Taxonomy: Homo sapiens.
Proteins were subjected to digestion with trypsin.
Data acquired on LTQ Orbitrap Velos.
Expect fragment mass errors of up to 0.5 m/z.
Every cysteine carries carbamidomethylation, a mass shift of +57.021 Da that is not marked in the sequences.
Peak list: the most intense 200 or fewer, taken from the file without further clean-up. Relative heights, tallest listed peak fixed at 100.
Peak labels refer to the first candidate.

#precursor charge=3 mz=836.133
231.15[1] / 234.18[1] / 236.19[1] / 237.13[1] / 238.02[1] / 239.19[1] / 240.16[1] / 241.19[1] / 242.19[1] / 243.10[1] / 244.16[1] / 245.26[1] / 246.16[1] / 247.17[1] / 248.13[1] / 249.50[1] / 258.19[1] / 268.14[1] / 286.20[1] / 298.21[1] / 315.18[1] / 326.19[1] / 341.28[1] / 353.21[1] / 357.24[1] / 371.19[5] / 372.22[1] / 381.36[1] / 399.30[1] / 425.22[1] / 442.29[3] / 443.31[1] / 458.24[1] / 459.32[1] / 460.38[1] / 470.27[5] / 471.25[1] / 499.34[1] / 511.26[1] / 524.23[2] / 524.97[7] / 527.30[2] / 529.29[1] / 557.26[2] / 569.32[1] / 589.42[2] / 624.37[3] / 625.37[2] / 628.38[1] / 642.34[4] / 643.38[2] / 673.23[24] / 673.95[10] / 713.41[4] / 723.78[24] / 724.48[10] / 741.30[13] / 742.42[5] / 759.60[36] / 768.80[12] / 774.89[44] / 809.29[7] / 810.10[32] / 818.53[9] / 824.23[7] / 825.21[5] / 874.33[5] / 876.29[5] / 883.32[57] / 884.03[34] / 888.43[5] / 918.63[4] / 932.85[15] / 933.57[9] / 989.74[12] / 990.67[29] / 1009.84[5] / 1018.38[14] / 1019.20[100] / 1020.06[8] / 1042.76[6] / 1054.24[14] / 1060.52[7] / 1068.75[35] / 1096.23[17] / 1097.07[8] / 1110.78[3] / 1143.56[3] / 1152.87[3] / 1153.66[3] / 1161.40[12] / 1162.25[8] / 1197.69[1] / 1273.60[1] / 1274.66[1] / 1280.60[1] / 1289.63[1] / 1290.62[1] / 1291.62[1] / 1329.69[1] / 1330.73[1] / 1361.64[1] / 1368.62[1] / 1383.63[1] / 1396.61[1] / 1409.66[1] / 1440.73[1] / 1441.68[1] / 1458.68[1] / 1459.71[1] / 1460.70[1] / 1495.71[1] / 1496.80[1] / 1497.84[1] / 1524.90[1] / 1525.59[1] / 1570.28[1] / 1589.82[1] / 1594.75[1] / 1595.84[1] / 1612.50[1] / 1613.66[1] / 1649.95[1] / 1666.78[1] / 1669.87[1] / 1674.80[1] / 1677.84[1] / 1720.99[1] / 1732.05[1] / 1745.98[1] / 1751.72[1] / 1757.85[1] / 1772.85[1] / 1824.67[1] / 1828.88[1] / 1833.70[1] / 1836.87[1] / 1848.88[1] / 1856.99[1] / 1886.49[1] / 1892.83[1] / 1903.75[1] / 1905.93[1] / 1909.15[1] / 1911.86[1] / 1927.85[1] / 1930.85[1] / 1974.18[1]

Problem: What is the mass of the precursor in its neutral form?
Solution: In daltons, 2505.377, from (m/z − 1.00728) × 3.

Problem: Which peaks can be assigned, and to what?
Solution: b3 = 371.19, b3 isotope = 372.22, a4 = 442.29, b4 = 470.27, b4 isotope = 471.25, y9^2+ = 524.97, b5 = 527.30, b6-18 = 624.37, b6-18 isotope = 625.37, b6 = 642.34, b6 isotope = 643.38, y12^2+ = 673.23, a7 = 713.41, y13^2+ = 723.78, b7 = 741.30, b7 isotope = 742.42, y14^2+ = 759.60, y21-18^3+ = 768.80, y21^3+ = 774.89, y15^2+ = 810.10, y16-18^2+ = 874.33, y16^2+ = 883.32, b8 = 888.43, y17^2+ = 932.85, y18^2+ = 990.67, y19-18^2+ = 1009.84, y19^2+ = 1019.20, b10 = 1060.52, y20^2+ = 1068.75, b11-18 = 1143.56, b11 or y21^2+ = 1161.40

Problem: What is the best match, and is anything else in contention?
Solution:
#1 LAWVGDVFTATPAEPR[+6.0201]PLTSPLR[+6.0201]: 99%

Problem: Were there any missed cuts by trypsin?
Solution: The peptide contains none.

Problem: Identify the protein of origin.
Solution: Protein PRRC2A (PRRC2A, P48634), residues 789 to 811.